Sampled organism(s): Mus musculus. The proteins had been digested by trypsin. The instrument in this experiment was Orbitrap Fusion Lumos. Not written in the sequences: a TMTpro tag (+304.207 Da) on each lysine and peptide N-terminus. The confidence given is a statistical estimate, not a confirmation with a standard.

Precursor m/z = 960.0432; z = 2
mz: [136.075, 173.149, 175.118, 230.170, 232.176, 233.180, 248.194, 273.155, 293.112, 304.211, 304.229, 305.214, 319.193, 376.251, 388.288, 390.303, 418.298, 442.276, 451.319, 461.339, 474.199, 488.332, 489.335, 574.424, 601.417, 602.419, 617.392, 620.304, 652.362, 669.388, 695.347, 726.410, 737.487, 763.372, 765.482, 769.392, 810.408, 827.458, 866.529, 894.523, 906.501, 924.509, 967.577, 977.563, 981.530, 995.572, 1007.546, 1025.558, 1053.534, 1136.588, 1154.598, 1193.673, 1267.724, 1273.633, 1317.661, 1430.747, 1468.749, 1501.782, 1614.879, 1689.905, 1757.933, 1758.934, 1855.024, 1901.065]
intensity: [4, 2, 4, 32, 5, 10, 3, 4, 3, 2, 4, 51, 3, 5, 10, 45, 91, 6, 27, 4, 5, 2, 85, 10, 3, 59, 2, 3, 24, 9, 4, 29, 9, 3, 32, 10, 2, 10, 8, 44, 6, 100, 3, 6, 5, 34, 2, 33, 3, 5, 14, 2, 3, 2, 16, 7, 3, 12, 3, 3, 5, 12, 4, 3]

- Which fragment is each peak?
  451.319 y1+ | 669.388 y2+ | 726.410 y3+ | 827.458 y4+ | 924.509 y5+ | 1025.558 y6+ | 1154.598 y7+ | 1317.661 y8+ | 1430.747 y9+ | 1501.782 y10+ | 418.298 b1+ | 489.335 b2+ | 602.419 b3+ | 765.482 b4+ | 894.523 b5+ | 995.572 b6+ | 1193.673 b8+ | 652.362 y2-NH3+ | 906.501 y5-H2O+ | 1007.546 y6-H2O+ | 1136.588 y7-H2O+ | 977.563 b6-H2O+ | 390.303 a1+ | 461.339 a2+ | 574.424 a3+ | 737.487 a4+ | 866.529 a5+ | 967.577 a6+ | 293.112 int. YE | 474.199 int. PTGW(+31.99) | 136.075 immonium Y | 305.214 cleaved tag

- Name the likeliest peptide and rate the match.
  IALYETPTGW(+31.99)K
Chance of being right: 0.90